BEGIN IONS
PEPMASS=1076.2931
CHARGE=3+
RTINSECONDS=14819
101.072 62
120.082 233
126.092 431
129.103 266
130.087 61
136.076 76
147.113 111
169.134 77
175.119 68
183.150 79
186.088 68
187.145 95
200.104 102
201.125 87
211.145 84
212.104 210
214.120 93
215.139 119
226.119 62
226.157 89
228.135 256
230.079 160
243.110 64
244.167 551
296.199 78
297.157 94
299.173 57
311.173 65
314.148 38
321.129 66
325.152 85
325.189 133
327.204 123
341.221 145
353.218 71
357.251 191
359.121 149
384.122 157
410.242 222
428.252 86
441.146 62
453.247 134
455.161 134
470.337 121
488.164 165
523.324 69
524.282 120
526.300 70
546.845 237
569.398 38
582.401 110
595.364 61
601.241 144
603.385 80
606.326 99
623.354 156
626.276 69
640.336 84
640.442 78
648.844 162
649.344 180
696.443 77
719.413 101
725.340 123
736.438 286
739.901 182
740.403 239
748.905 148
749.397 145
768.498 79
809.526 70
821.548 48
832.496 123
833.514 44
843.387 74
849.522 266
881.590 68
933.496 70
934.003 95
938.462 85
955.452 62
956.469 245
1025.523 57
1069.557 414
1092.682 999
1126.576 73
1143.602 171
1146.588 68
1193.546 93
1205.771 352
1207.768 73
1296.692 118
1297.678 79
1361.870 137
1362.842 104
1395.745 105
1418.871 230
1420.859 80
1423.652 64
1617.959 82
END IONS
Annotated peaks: 147.11: y_1 +K; 244.17: y_2 +P; 357.25: y_3 +L; 470.34: y_4 +L; 569.40: y_5 +V; 640.44: y_6 +A; 768.50: y_7 +Q; 881.59: y_8 +I; 1092.68: y_10 +PN; 546.85: y_10++; 1205.77: y_11 +L; 603.39: y_11++; 1361.87: y_13 +GV; 1418.87: y_14 +G; 1617.96: y_16 +AQ; 230.08: b_2 +ND; 359.12: b_3 +E; 488.16: b_4 +E; 601.24: b_5 +L; 843.39: b_7 +NK; 956.47: b_8 +L; 1069.56: b_9 +L; 1126.58: b_10 +G; 1296.69: b_11 +K[Acetyl]; 648.84: b_11++; 1395.75: b_12 +V; 748.91: b_13++ +T; 933.50: b_17++; 129.10: y_1-H2O; 130.09: y_1-NH3; 226.16: y_2-H2O; 938.46: b_8-H2O; 640.34: b_11-NH3++; 739.90: b_13-H2O++; 183.15: int(LP-CO); 186.09: int(QG); 187.15: int(TI-CO); 200.10: int(AQ); 201.13: int(VT); 211.15: int(LP); 212.10: int(PN); 214.12: int(GGV); 215.14: int(TI); 228.14: int(LN); 243.11: int(QGG); 299.17: int(QAV); 314.15: int(AQGG); 325.19: int(LPN); 327.20: int(GK[Acetyl]V); 341.22: int(LGK[Acetyl]); 428.25: int(GK[Acetyl]VT); 453.25: int(PNIQ); 524.28: int(PNIQA); 623.35: int(PNIQAV); 101.07: imm Q; 126.09: imm K(ac)-NH3; 649.34: b_11++ isotope; 740.40: b_13-H2O++ isotope; 934.00: b_17++ isotope
Proposed sequence: NDEELNKLLGK[Acetyl]VTIAQGGVLPNIQAVLLPK
Confidence: 0.99
Elemental formula: C145H248N38O44
Calculated monoisotopic mass: 3225.8337 Da
Mass error: +7.4 ppm
Backbone bonds with an ion: 24 of 29
Observed mass: 3225.857 Da
Residues the ladder does not order: N1-D2, N6-K7, A15-Q16, G18-V19, P21-N22

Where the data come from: The biological material was derived from Homo sapiens. Proteolysis: trypsin. Fragmented using HCD.